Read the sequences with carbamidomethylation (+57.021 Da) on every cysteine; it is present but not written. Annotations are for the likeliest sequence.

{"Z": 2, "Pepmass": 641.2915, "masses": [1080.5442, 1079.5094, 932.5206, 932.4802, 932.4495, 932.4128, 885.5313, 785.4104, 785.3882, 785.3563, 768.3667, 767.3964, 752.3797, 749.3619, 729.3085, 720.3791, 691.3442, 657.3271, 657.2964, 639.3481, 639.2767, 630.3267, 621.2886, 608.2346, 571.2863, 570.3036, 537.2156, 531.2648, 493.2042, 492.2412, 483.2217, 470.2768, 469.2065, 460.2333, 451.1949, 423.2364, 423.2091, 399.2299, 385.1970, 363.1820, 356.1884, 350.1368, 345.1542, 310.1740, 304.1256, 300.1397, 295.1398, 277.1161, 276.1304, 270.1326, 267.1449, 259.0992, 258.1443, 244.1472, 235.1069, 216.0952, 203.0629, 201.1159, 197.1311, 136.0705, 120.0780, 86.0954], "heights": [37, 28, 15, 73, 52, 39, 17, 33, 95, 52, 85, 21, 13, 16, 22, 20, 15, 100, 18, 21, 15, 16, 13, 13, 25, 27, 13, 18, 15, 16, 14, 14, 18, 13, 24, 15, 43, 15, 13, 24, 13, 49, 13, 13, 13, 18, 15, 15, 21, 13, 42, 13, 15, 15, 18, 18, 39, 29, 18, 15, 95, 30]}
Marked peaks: [(570.3036, "y4"), (657.3271, "y5"), (785.3882, "y6"), (932.4495, "y7"), (1079.5094, "y8"), (203.0629, "b2"), (350.1368, "b3"), (258.1443, "y2-H2O"), (768.3667, "y6-NH3"), (531.2648, "y8-H2O^2"), (608.2346, "b5-NH3"), (120.0780, "imm F")]
Leading candidate: SDFFQSFFEK (99%)
Formula: C62H80N12O18 | Mass error: -2.3 ppm | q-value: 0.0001 | From protein: Poly(A) polymerase gamma (PAPOLG, Q9BWT3) | Organism: Homo sapiens

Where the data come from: The specimen is from Homo sapiens. Sample conditions: material: induced pluripotent stem cells; strain: 32R1-P32. The peptides result from digestion with trypsin. Run on TripleTOF 5600.